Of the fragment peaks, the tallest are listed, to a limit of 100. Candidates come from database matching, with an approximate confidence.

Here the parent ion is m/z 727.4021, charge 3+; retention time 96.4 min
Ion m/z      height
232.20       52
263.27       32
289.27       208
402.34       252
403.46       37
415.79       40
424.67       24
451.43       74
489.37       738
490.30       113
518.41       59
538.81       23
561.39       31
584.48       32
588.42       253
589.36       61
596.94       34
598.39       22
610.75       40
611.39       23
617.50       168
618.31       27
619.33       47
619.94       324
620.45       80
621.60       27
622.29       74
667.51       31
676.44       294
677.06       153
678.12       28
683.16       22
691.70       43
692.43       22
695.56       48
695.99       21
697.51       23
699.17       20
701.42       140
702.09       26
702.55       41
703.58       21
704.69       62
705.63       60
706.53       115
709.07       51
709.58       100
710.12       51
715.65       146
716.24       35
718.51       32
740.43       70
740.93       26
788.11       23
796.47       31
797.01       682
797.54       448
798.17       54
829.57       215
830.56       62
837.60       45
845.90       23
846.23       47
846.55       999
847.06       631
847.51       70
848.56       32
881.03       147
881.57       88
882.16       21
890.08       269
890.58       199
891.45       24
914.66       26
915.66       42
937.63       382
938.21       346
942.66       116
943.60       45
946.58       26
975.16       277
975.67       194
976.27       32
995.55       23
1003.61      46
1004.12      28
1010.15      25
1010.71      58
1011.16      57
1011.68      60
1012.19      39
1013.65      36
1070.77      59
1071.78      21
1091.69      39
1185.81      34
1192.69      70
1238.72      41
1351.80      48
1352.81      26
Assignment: [+304.2071]-AAAVSSGFDGAIQLVSLGGR
Confidence in the match: firm
Molecular formula: C89[13C]7H159N25[15N]2O30
Share of listed intensity explained: 58%
Bond coverage: 15 of 19
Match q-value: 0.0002
Protein: Agrin (AGRN, O00468)
Taxon: Homo sapiens
Peak identities:
846.55 → b15²⁺
489.37 → y5
797.01 → b14²⁺
937.63 → b17-H2O²⁺
619.94 → b11²⁺
676.44 → b12²⁺
975.16 → b18²⁺
890.08 → b16²⁺
588.42 → y6
402.34 → y4
829.57 → y8
289.27 → y3
617.50 → b4
881.03 → b16-H2O²⁺
701.42 → y7
942.66 → y9
490.30 → y5 iso1
740.43 → b13²⁺
589.36 → y6 iso1
518.41 → b3
1070.77 → y11
232.20 → y2
695.56 → y14²⁺
1351.80 → b12
1003.61 → b19²⁺
943.60 → y9 iso1
1238.72 → b11
403.46 → y4 iso1
1013.65 → y10
1185.81 → y12
618.31 → b4 iso1
946.58 → b17²⁺
1352.81 → b12 iso1
995.55 → b8
1071.78 → y11 iso1

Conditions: Species: Homo sapiens. The peptides result from digestion with trypsin. Instrument: Orbitrap Fusion Lumos; fragmentation: CID. MS2 resolution: low (0.5 m/z tolerance).